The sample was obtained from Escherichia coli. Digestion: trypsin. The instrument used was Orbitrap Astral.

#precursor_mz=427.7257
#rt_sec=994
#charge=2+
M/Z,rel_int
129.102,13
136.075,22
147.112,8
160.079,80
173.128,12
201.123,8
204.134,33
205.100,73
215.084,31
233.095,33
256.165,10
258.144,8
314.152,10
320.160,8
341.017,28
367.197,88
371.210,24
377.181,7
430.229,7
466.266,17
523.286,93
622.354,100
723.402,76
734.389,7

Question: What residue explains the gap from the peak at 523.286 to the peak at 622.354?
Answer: The gap comes to 99.068. The residue that fits is valine (V), residue mass 99.068.

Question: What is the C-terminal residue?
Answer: Lysine, K.

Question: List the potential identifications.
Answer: MTVGVYGK, probability 99%

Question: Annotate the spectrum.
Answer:
y1-H2O+	129.102
imm. Y	136.075
y1+	147.112
TV-CO internal	173.128
TV internal	201.123
y2+	204.134
a2+	205.100
b2-H2O+	215.084
b2+	233.095
VGV internal	256.165
TVG internal	258.144
b3-H2O+	314.152
GVY internal	320.160
y3+	367.197
GVYG internal	377.181
y4+	466.266
y5+	523.286
y6+	622.354
y7+	723.402

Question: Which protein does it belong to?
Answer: Protein-methionine-sulfoxide reductase catalytic subunit MsrP (msrP, Q8XB74), residues 220 to 227.

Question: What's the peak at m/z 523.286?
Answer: The ion y5+ gives the peak at m/z 523.286; it corresponds to the last 5 residues (GVYGK), charge 1+.

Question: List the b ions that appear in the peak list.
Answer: b2.

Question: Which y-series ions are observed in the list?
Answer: y1, y2, y3, y4, y5, y6 and y7.